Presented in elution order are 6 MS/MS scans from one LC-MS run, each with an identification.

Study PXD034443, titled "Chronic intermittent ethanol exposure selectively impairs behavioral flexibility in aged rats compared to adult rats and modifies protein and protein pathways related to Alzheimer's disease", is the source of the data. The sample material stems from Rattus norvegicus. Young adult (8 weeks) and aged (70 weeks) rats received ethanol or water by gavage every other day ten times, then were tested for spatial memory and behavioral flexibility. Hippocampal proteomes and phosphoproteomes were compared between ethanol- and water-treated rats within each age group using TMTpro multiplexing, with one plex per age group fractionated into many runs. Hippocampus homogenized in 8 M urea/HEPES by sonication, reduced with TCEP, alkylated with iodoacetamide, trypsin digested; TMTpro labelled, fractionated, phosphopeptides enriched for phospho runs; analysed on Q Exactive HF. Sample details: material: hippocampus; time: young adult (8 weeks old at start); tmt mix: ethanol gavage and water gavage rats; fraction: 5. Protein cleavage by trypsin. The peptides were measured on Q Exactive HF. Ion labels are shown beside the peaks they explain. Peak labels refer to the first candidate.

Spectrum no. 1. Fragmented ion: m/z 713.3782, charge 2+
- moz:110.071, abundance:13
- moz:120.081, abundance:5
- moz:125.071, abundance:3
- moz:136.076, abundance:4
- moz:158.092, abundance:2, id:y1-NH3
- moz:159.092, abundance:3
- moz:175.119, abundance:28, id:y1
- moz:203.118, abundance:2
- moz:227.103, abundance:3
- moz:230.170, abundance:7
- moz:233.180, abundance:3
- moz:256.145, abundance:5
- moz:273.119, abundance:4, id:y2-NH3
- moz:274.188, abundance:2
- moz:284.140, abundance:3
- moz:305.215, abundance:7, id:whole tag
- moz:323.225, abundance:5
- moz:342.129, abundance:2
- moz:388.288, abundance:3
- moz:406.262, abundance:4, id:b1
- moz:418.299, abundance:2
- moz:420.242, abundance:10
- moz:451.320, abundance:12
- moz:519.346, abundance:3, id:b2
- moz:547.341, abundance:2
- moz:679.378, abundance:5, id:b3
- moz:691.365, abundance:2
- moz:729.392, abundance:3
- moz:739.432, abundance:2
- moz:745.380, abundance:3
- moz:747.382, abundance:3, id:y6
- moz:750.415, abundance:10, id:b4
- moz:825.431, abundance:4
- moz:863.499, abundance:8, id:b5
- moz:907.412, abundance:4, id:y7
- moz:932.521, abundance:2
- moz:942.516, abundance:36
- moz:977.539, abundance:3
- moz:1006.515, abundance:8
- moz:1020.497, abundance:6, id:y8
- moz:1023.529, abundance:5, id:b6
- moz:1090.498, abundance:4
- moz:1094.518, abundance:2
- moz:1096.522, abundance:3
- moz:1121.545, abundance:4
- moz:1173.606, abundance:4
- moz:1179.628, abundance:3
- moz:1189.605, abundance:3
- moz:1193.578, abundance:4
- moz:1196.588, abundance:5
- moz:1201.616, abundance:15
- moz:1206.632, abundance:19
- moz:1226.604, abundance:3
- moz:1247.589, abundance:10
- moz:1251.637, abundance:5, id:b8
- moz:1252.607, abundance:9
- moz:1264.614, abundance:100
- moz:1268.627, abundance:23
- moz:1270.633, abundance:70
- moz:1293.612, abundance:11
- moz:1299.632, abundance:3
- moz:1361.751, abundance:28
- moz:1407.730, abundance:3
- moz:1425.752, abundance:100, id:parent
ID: [+304.2071]-TLC[+57.0215]ALC[+57.0215]IDR (strong)
Monoisotopic mass: 1424.7440 Da | Species: Rattus norvegicus

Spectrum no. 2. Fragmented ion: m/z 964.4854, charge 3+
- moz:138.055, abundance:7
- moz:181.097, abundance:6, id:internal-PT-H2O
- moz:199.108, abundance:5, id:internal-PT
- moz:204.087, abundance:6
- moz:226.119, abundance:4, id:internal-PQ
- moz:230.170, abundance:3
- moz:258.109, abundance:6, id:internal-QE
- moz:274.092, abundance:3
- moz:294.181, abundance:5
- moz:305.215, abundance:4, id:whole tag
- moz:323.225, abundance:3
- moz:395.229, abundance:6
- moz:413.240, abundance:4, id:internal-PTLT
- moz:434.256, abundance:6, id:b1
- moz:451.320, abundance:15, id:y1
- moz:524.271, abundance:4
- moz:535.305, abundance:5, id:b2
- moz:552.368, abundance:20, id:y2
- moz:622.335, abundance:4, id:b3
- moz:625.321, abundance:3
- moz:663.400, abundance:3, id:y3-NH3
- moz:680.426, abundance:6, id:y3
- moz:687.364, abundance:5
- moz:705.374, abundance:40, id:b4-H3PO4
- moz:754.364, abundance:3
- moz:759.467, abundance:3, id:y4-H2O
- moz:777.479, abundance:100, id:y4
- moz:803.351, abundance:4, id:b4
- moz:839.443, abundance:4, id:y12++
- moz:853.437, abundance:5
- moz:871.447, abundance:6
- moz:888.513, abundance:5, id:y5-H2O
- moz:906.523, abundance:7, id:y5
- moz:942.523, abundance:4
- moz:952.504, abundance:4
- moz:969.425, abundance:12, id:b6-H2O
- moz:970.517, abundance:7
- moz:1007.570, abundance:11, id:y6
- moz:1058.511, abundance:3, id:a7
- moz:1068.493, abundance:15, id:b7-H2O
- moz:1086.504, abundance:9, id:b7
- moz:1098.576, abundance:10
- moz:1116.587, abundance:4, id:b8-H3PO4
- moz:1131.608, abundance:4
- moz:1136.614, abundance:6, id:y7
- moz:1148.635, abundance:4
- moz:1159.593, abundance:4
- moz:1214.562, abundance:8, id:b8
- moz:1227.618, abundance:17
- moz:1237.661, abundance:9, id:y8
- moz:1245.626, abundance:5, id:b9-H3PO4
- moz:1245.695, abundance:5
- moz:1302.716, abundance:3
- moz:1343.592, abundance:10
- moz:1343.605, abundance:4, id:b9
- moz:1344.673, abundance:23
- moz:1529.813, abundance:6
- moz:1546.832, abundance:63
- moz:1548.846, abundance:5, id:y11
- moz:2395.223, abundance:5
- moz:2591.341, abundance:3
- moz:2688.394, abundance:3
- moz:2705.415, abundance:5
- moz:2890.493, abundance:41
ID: [+304.2071]-ETST[+79.9663]PSVQEPTLTETEPQTK[+304.2071] (strong)
Monoisotopic mass: 2890.4346 Da | Species: Rattus norvegicus

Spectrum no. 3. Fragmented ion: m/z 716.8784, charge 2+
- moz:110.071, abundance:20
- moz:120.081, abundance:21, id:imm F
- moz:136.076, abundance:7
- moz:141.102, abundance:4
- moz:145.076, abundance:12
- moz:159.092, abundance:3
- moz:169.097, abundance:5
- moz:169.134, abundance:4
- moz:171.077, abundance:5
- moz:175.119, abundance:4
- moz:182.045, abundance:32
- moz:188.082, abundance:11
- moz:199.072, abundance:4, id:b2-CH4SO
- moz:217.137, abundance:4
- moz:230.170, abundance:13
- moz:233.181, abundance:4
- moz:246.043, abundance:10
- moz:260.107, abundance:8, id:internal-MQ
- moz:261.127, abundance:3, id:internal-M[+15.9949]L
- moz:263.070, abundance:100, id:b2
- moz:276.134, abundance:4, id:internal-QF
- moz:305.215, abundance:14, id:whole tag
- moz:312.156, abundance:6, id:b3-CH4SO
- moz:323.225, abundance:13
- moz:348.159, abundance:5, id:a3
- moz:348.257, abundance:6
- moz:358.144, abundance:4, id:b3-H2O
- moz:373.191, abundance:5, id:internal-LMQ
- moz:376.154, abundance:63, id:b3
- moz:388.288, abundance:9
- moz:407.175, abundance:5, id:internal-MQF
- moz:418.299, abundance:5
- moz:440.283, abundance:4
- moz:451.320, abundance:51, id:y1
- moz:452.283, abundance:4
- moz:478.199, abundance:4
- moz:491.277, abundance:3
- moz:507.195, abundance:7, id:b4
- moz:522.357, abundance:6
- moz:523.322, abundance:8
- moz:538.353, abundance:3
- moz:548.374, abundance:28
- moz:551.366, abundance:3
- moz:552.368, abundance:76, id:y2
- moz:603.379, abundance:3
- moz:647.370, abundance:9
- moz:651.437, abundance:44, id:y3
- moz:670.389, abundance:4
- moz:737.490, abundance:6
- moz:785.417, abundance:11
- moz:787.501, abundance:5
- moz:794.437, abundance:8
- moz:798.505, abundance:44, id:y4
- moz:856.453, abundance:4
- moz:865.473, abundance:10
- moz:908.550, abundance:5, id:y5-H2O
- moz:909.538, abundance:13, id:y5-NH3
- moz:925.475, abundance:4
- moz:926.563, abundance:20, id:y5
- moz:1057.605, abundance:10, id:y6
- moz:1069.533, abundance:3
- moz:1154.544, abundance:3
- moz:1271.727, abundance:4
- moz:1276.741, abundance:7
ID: DM[+15.9949]LMQFVTK[+304.2071] (very strong)
Monoisotopic mass: 1431.7426 Da | Species: Rattus norvegicus

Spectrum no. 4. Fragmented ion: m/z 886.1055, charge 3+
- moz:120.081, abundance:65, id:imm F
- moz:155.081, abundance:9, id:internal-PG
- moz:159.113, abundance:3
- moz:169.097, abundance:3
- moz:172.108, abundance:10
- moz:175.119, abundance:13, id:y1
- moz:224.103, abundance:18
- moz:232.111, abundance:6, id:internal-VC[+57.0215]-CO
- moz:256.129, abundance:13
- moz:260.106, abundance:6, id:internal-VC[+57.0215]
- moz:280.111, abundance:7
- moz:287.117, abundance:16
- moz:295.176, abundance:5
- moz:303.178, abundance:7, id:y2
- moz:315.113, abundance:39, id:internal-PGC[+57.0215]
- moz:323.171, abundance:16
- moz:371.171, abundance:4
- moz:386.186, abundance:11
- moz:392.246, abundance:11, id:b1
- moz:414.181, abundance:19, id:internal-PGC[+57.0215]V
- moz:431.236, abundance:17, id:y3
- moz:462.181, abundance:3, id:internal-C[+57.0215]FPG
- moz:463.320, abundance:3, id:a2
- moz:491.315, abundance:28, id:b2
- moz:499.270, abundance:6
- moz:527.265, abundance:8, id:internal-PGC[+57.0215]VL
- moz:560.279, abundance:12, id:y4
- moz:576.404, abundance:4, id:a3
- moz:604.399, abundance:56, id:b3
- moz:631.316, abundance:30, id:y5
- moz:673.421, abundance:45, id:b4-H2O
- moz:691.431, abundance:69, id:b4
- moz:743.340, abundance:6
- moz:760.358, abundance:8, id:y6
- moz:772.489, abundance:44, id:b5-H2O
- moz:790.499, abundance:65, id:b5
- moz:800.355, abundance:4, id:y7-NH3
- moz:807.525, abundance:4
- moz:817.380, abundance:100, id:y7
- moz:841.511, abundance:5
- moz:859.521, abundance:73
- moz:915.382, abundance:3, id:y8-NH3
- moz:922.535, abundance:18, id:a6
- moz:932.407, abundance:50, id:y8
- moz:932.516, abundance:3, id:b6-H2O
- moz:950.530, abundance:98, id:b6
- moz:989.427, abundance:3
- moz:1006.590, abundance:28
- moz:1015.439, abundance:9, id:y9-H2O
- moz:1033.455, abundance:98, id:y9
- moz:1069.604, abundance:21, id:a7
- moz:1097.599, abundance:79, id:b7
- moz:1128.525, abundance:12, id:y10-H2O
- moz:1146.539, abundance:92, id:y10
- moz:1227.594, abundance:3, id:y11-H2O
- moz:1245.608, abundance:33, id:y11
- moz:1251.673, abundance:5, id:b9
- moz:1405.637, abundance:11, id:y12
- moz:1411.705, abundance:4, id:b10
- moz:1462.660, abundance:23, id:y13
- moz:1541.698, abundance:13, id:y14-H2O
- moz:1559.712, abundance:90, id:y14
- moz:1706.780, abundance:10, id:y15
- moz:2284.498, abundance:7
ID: [+304.2071]-SVLSVC[+57.0215]FPGC[+57.0215]VLTN[+0.9840]GEAEQQR (very strong)
Monoisotopic mass: 2655.2957 Da | Species: Rattus norvegicus

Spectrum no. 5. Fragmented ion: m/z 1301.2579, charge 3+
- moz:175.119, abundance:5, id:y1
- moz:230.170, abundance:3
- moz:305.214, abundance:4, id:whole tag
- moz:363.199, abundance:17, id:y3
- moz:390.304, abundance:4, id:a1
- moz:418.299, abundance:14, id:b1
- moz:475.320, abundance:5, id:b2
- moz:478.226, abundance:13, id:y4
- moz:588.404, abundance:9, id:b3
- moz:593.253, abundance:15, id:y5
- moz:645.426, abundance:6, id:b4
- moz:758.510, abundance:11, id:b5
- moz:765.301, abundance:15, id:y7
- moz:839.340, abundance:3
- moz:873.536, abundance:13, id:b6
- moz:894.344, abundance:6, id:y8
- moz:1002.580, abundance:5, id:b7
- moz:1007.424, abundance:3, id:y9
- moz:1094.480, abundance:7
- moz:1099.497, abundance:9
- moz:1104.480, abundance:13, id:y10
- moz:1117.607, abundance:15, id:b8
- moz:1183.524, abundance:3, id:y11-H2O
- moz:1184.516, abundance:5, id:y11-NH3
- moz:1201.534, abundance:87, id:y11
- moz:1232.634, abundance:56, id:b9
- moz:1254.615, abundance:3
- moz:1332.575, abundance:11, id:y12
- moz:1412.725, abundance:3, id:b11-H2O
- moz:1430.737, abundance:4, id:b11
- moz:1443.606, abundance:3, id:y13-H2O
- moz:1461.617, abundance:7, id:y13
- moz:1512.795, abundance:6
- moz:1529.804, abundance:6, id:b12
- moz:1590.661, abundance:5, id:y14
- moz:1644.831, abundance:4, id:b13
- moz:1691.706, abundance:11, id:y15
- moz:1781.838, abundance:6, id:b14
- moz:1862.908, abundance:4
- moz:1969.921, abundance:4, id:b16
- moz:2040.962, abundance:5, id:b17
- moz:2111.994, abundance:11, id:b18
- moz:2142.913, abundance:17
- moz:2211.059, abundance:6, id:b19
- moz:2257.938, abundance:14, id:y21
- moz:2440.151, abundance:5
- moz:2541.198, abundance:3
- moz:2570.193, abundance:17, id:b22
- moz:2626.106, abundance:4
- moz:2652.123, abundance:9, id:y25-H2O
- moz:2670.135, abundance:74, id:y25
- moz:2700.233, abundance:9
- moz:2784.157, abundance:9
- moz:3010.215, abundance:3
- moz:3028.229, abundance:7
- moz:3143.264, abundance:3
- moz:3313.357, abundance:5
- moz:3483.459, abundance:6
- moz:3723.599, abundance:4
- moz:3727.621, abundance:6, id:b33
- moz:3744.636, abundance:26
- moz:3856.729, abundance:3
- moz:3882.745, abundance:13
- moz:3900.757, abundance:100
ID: [+304.2071]-LGLGIDEDDPTVDDTSAAVTEEMPPLEGDDDTSR plus a sodium ion in place of a proton (+21.982 Da), site not determined (strong)

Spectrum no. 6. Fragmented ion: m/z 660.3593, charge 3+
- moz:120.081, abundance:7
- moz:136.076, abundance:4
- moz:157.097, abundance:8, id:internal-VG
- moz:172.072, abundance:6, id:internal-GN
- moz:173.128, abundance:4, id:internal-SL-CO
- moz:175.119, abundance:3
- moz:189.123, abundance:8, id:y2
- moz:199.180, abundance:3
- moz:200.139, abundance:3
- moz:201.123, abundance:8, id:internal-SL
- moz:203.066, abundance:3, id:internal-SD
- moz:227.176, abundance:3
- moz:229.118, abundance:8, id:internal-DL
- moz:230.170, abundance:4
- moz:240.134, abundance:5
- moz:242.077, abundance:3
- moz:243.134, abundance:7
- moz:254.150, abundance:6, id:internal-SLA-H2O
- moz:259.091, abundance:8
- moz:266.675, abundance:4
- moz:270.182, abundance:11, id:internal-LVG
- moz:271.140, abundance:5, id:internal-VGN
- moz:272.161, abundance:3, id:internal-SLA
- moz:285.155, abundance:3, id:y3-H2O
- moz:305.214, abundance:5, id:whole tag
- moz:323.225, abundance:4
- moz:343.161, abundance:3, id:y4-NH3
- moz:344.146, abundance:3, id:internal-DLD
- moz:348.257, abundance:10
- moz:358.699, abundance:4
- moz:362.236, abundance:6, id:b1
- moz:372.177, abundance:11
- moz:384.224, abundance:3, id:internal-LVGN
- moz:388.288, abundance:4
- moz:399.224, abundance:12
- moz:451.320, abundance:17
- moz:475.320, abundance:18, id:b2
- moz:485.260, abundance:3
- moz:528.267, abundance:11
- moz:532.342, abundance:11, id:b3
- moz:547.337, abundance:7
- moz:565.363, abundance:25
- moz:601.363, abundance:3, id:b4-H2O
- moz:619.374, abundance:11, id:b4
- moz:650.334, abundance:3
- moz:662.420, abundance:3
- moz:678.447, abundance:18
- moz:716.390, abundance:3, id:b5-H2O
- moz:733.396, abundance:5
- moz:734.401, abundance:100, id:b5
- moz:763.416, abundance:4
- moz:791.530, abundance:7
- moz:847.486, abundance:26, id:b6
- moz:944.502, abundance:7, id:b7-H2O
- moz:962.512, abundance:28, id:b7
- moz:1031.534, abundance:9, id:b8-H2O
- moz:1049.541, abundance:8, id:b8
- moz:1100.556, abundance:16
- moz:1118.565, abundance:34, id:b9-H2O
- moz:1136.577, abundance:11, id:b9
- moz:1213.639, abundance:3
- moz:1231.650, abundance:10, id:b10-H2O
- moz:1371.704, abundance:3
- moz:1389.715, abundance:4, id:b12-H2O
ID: [+304.2071]-GLGSDLDSSLASLVGNLG (very strong)
Monoisotopic mass: 1978.0543 Da | Species: Rattus norvegicus